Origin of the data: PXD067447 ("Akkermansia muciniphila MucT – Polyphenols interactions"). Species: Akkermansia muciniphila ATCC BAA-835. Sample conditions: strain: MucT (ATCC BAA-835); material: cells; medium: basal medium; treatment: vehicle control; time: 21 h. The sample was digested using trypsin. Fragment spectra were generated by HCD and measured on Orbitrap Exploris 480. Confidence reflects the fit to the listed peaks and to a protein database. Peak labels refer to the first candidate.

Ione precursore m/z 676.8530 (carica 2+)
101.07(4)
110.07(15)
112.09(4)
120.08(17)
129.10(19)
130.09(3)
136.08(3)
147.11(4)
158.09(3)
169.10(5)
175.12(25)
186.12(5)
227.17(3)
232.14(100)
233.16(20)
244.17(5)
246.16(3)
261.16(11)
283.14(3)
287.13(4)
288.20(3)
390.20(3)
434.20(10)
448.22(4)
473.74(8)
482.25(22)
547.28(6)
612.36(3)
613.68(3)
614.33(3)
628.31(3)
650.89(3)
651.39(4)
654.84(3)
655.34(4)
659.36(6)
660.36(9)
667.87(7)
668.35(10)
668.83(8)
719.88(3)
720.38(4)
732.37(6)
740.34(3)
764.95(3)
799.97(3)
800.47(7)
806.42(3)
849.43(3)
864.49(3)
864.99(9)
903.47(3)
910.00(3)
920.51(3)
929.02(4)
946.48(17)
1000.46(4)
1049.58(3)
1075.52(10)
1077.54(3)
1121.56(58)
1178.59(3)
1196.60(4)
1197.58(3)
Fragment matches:
* 175.12 = y1 +R
* 232.14 = y2 +G
* 448.22 = y4 +TD
* 547.28 = y5 +V
* 482.25 = y8^2 +PYR
* 261.16 = b2 +FI
* 390.20 = b3 +E
* 806.42 = b6 +PYR
* 1121.56 = b9 +VTD
* 1178.59 = b10 +G
* 158.09 = y1-NH3
* 849.43 = y7-NH3
* 946.48 = y8-NH3
* 473.74 = y8-NH3^2
* 1075.52 = y9-NH3
* 233.16 = a2
* 732.37 = internal PYRVTD
* 112.09 = imm. R-NH3
* 120.08 = imm. F
* 136.08 = imm. Y
Leading candidate: FIEPYRVTDGR
P(correct): 99%
Elemental formula: C61H93N17O18; Matched intensity: 60%; Cleavages seen: 6 of 10; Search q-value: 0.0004; Measured neutral mass: 1351.691 Da; Order not shown by the fragments: F1-I2, P4-R6, T8-D9